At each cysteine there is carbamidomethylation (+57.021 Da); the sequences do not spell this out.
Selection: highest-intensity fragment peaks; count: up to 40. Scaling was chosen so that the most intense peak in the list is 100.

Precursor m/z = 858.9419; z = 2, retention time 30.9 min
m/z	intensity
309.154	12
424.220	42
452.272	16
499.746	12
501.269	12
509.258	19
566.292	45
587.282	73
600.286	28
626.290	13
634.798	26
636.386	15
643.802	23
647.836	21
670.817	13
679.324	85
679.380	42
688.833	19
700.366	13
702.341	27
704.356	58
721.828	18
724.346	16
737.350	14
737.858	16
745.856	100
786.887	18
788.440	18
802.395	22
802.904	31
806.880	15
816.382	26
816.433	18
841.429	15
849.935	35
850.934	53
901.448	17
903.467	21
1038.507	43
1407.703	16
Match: LISHDIHSNIYNYK
Match confidence: 99%
Calculated monoisotopic mass: 1715.8631 Da | Precursor mass error: +3.6 ppm | Matched intensity: 55% | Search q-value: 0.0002 | Order not fixed by the main ion series: H4-D5, Y13-K14
Labelled peaks: 424.22 [y3], 587.28 [y4], 700.37 [y5], 901.45 [y7], 1038.51 [y8], 702.34 [y11++], 745.86 [y12++], 802.40 [y13++], 566.29 [b5], 679.38 [b6], 816.43 [b7], 903.47 [b8], 509.26 [b9++], 1407.70 [b12], 704.36 [b12++], 737.35 [y12-NH3++], 788.44 [a7], 849.94 [precursor-H2O++]

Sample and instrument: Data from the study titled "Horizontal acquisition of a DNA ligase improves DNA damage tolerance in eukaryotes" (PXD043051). In terms of species, the sample is from Adineta vaga. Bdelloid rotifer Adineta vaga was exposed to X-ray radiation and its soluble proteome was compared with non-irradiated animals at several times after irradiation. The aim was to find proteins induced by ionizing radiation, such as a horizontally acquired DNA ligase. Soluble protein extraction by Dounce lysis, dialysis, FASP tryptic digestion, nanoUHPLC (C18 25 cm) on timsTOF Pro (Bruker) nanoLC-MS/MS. Proteolysis: trypsin. Acquired on timsTOF Pro.